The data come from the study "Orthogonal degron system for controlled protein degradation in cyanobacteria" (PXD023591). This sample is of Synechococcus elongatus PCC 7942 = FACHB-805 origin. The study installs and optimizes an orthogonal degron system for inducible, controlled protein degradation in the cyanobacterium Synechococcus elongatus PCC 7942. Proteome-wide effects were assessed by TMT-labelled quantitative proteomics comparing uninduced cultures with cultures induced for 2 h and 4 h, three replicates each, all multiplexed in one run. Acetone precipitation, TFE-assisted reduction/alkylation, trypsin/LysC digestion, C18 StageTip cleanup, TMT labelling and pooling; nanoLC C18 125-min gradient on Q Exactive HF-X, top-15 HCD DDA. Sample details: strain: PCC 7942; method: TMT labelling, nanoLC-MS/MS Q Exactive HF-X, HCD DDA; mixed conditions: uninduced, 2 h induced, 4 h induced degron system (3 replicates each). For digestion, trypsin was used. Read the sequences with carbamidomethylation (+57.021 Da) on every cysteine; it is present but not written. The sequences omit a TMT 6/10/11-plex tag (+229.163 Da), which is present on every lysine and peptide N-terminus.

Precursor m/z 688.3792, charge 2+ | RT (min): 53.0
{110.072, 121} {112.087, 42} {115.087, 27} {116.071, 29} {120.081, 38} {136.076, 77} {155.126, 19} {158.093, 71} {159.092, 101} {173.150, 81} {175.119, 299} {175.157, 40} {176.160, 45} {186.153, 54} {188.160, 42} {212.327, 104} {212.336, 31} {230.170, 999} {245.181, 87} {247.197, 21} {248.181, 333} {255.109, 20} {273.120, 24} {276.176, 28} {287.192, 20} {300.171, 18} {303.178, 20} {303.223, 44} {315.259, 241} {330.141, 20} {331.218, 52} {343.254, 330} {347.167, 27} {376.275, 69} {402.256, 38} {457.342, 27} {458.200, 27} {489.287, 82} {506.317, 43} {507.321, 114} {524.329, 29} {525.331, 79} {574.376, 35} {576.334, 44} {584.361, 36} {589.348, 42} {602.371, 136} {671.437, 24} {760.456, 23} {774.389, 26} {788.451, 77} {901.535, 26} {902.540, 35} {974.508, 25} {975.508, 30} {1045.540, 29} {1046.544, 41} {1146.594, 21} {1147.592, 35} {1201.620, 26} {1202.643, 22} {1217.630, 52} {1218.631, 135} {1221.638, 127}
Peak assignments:
mz,ion
112.09,imm. R-NH3
158.09,y1-NH3
159.09,imm. W
175.12,y1
230.17,cleaved tag
273.12,y2-NH3
303.22,a1
330.14,y3-NH3
331.22,b1
347.17,y3
402.26,b2
458.20,y4-NH3
489.29,b3
574.38,a4
584.36,b4-H2O
602.37,b4
760.46,a5
774.39,y6
788.45,b5
901.54,b6
974.51,y8
975.51,y8 13C
1045.54,y9
Call: TASLWLQGDR (confident)
PTMs: only the fixed ones | Elemental formula: C58[13C]4H99N16[15N]O18 | Monoisotopic mass: 1374.7459 Da | Mass error: -1.5 ppm | Matched intensity: 45% | Bond coverage: 8 of 9 | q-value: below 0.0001 | Precursor neutral mass: 1374.744 Da | Stretches of unproven order: G8-D9